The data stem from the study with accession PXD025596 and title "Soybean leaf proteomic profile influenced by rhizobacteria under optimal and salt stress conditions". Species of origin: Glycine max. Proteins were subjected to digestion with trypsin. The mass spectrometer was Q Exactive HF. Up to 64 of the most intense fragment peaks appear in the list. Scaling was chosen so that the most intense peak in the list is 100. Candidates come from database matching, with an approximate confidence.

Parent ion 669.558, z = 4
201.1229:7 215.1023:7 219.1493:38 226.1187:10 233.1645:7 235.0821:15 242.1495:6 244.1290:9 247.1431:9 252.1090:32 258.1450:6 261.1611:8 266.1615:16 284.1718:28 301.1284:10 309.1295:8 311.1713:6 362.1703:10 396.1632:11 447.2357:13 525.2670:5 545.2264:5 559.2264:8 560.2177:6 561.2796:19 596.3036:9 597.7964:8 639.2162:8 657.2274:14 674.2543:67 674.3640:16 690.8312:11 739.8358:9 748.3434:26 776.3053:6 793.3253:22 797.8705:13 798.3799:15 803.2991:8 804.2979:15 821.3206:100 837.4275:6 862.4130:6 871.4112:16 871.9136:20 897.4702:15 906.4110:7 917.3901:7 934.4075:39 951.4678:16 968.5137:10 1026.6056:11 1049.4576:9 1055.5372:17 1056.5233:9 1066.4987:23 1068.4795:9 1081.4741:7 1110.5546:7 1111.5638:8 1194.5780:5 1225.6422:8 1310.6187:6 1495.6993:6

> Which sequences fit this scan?
NHGSYDFIFVDADKDNYLNYHK
Confidence: almost certain, 99%
Also possible: -

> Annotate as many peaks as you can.
| m/z | ion |
|---|---|
| 284.1718 | y2+ +HK |
| 447.2357 | y3+ +Y |
| 561.2796 | y4+ +N |
| 674.3640 | y5+ +L |
| 837.4275 | y6+ +Y |
| 951.4678 | y7+ +N |
| 1066.4987 | y8+ +D |
| 1194.5780 | y9+ +K |
| 597.7964 | y9++ |
| 690.8312 | y11++ +AD |
| 748.3434 | y12++ +D |
| 797.8705 | y13++ +V |
| 871.4112 | y14++ +F |
| 252.1090 | b2+ +NH |
| 309.1295 | b3+ +G |
| 396.1632 | b4+ +S |
| 559.2264 | b5+ +Y |
| 674.2543 | b6+ +D |
| 821.3206 | b7+ +F |
| 934.4075 | b8+ +I |
| 1081.4741 | b9+ +F |
| 266.1615 | y2-H2O+ |
| 1049.4576 | y8-NH3+ |
| 739.8358 | y12-NH3++ |
| 862.4130 | y14-H2O++ |
| 235.0821 | b2-NH3+ |
| 657.2274 | b6-NH3+ |
| 804.2979 | b7-NH3+ |
| 793.3253 | a7+ |
| 906.4110 | a8+ |
| 215.1023 | internal VD |
| 219.1493 | internal FV-CO |
| 233.1645 | internal FI-CO |
| 244.1290 | internal DK |
| 247.1431 | internal FV |
| 261.1611 | internal FI |
| 301.1284 | internal YH |
| 362.1703 | internal FVD |
| 871.9136 | y14++ isotope |

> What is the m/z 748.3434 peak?
The m/z 748.3434 peak is y12++, meaning the last 12 residues (DADKDNYLNYHK), charge 2+.

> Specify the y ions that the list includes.
y2, y3, y4, y5, y6, y7, y8, y9, y11, y12, y13 and y14.

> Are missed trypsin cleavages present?
1 in total, after K14.